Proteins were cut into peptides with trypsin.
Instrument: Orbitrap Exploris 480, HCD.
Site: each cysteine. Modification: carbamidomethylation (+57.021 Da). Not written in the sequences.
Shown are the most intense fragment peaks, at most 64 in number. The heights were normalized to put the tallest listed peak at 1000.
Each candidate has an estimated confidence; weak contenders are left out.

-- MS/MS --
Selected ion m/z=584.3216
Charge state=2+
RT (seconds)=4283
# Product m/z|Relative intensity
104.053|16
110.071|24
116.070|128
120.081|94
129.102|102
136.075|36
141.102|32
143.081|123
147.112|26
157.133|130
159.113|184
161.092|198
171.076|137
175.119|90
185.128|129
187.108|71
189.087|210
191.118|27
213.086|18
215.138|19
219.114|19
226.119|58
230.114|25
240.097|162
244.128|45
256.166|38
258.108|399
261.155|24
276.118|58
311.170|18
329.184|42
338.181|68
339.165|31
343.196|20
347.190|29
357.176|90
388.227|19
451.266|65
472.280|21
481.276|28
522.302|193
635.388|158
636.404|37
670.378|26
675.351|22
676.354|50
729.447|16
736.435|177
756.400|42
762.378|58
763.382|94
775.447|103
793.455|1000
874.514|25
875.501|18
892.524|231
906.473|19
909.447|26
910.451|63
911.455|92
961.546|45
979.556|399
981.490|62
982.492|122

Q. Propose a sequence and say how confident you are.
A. STSVGTLAIYR
Confidence: 0.99
Competing matches: -

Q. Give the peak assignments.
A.
793.46: y7
258.11: b3-H2O
979.56: y9
892.52: y8
189.09: b2
161.09: a2
522.30: y4
159.11: internal SV-CO
736.44: y6
635.39: y5
171.08: b2-H2O
157.13: internal LA-CO
185.13: internal LA
775.45: y7-H2O
357.18: b4-H2O
175.12: y1
187.11: internal SV
338.18: y2
451.27: y3
276.12: b3
226.12: internal SVG-H2O
961.55: y9-H2O
244.13: internal SVG
136.08: immonium Y
481.28: y9-H2O 2+
874.51: y8-H2O
343.20: internal GTLA
388.23: y7-H2O 2+
215.14: internal TL
875.50: y8-NH3

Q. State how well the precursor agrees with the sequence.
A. Calculation gives m/z 584.3220, hence an error of -0.8 ppm.

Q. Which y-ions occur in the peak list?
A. y1, y2, y3, y4, y5, y6, y7, y8 and y9.

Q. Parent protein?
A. Aldehyde dehydrogenase (aldH, Q1MGX9, Rhizobium johnstonii), residues 477 to 487 (not unique: other genes encoding it, 9).

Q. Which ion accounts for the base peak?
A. You are looking at y7 at m/z 793.455, which corresponds to the last 7 residues (GTLAIYR), charge 1+.